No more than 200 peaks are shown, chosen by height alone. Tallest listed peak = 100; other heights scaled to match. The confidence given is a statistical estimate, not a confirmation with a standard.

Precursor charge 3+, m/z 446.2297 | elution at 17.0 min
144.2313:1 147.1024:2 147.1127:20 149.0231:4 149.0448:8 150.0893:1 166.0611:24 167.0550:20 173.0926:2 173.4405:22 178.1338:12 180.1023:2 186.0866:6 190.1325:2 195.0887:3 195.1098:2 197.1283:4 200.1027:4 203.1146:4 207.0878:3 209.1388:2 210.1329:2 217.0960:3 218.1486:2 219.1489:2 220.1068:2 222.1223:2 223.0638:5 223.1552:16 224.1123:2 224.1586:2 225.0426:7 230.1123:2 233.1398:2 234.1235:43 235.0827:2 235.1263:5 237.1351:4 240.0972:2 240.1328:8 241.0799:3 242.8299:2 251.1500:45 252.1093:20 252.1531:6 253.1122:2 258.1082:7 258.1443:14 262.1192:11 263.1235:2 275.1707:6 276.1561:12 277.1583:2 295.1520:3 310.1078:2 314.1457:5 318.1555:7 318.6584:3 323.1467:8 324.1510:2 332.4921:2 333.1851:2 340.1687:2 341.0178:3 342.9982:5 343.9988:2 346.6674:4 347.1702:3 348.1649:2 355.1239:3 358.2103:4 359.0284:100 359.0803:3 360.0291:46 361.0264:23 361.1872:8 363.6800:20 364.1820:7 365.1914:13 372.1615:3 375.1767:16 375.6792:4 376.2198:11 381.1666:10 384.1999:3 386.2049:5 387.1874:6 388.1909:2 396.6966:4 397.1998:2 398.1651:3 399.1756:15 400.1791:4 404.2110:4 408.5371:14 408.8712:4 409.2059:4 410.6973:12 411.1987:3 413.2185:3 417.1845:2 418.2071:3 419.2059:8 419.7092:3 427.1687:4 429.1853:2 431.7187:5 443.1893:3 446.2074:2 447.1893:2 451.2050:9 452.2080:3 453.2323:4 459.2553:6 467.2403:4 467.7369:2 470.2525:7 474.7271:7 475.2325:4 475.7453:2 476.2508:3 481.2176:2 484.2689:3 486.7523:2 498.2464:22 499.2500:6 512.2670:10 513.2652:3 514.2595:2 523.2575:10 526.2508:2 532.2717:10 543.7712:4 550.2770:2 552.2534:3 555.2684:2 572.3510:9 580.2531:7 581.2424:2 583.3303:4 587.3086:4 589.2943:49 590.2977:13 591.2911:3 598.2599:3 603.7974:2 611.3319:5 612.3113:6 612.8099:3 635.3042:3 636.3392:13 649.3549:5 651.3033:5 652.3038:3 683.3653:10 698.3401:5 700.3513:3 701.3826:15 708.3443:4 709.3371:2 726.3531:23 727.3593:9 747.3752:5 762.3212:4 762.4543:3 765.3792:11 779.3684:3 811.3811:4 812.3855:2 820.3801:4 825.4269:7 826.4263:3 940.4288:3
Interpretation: LHNFVHGGAQEK
Estimated probability: 99%
Modified residues: none
Error: -0.8 ppm
Bond coverage: 11 of 11
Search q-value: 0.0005
Source protein: Cysteine desulfurase IscS (iscS2, Q18BE4)
Protein positions: 223-234
Organism: Clostridioides difficile
Precursor neutral mass: 1335.667 Da
Peak identities:
147.1127  y1
186.0866  internal GGA
223.1552  a2
224.1586  a2 isotope
233.1398  b2-H2O
251.1500  b2
252.1093  internal HGG
252.1531  b2 isotope
253.1122  internal HGG isotope
258.1443  y2-H2O
276.1561  y2
277.1583  y2 isotope
295.1520  y6++
314.1457  internal GGAQ
323.1467  internal HGGA
324.1510  internal HGGA isotope
348.1649  b3-NH3
361.1872  internal NFV
363.6800  y7++
364.1820  y7++ isotope
365.1914  b3
386.2049  y3-H2O
387.1874  y3-NH3
388.1909  y3-NH3 isotope
399.1756  internal HNF
400.1791  internal HNF isotope
404.2110  y3
408.5371  y11+++
408.8712  y11+++ isotope
409.2059  y11+++ 2nd isotope
413.2185  y8++
431.7187  b8++
467.2403  b9++
484.2689  a4
486.7523  y9++
498.2464  internal HNFV
499.2500  internal HNFV isotope
512.2670  b4
514.2595  y5-H2O
532.2717  y5
543.7712  y10++
589.2943  y6
590.2977  y6 isotope
603.7974  y11-NH3++
611.3319  b5
612.3113  y11++
612.8099  y11++ isotope
708.3443  y7-H2O
709.3371  y7-NH3
726.3531  y7
727.3593  y7 isotope
825.4269  y8
826.4263  y8 isotope

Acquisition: Species of origin: Clostridioides difficile 630. The sample: strain: 630; material: cell lysate; extract: RNA-bait pull-down eluate (streptavidin beads). The digestion used trypsin. Instrument: Orbitrap Fusion, HCD.